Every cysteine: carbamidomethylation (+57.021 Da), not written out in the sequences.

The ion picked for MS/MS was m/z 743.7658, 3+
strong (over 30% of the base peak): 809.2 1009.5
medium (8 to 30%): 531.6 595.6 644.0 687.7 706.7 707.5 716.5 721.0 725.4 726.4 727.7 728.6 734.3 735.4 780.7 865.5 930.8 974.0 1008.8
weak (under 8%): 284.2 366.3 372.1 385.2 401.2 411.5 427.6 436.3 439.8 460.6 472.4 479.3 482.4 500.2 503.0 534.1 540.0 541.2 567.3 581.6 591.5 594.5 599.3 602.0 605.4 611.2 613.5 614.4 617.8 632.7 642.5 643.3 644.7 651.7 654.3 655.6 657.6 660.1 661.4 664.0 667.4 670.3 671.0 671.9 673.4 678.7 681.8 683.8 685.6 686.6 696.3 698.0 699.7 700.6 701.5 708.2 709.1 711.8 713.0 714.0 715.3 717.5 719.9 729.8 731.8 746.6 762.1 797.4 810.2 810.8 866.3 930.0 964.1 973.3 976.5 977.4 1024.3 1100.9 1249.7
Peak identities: y14^2 at 780.7 | y15^2 +G at 809.2 | y18^2 +SEI at 974.0 | y19^2 +A at 1009.5 | b3 +LVA at 284.2 | b5 +SE at 500.2 | b7 +IG at 670.3 | y7-NH3 at 734.3 | y16^2 or b16^2 at 865.5
Candidate peptides:
- LVASEIGFPLVVRPSYVLGGR: 99%
Mods: none | Molecular formula: C104H169N27O27 | Calculated monoisotopic mass: 2228.2681 Da | Precursor mass error: +3.3 ppm | Explained intensity: 33% | Backbone bonds with an ion: 5 of 20 | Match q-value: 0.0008 | Order not fixed by the main ion series: L1-V2, S4-E5, F8-R21

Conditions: The digest was prepared with trypsin. Run on LTQ Orbitrap Elite. MS2 resolution: low (0.5 m/z tolerance).